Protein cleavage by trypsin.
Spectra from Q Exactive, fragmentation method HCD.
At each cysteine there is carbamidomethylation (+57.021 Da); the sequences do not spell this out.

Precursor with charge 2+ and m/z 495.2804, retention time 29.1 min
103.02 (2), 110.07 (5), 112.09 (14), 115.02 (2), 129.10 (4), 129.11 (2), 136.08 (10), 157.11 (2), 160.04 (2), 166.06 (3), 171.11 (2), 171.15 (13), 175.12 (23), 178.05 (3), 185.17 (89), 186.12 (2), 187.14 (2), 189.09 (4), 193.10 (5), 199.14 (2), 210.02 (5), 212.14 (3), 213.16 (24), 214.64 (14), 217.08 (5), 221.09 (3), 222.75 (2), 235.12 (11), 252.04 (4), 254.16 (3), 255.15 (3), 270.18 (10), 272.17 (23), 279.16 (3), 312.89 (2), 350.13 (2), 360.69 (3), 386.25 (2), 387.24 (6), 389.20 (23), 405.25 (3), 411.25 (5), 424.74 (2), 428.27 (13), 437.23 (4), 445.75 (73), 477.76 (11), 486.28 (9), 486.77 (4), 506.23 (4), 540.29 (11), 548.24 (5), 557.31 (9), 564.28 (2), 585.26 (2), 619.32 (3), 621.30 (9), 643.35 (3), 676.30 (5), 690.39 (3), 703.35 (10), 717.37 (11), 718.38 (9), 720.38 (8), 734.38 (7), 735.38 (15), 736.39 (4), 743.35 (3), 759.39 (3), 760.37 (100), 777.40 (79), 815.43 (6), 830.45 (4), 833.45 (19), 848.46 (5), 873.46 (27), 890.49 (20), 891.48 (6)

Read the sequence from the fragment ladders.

Taking the precursor at m/z 495.2804 with its charge of 2+, we get a neutral mass of 988.546 Da.

y series | from C-terminus | start H2O + H+ (19.018):
y1 175.12: +156.10 = R
y2 272.17: +97.05 = P
y3 428.27: +156.10 = R
y4 557.31: +129.04 = E
y5 720.38: +163.07 = Y
y6 777.40: +57.02 = G
y7 890.49: +113.09 = L/I
Step from the final y ion to the whole peptide (MH+): 99.06 = V

Starting from a proton (1.007), the b series reads from the N-terminus:
b2 213.16: +212.15 = possibly L/I + V
b3 270.18: +57.02 = G
b ion 718.38: +448.20 = an open gap
b ion 815.43: +97.05 = P
From the final b ion to the full peptide (MH+, water subtracted): 156.11 = R

The peptide in the match is VLGYERPR, at 988.545 Da by calculation. Caveat: nothing in these steps tells L from I.

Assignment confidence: confident, 99%
Fragment annotation: 175.12 is y1, 272.17 is y2, 428.27 is y3, 557.31 is y4, 279.16 is y4^2, 720.38 is y5, 360.69 is y5^2, 777.40 is y6, 389.20 is y6^2, 890.49 is y7, 445.75 is y7^2, 213.16 is b2, 270.18 is b3, 718.38 is b6, 815.43 is b7, 157.11 is y1-18, 254.16 is y2-18, 255.15 is y2-17, 411.25 is y3-17, 540.29 is y4-17, 703.35 is y5-17, 759.39 is y6-18, 760.37 is y6-17, 873.46 is y7-17, 437.23 is y7-17^2, 185.17 is a2, 690.39 is a6, 486.28 is precursor-18^2, 486.77 is precursor-17^2, 171.11 is internal LG, 193.10 is internal GY-28, 221.09 is internal GY, 350.13 is internal GYE, 506.23 is internal GYER, 112.09 is immonium R-17, 129.11 is immonium R, 136.08 is immonium Y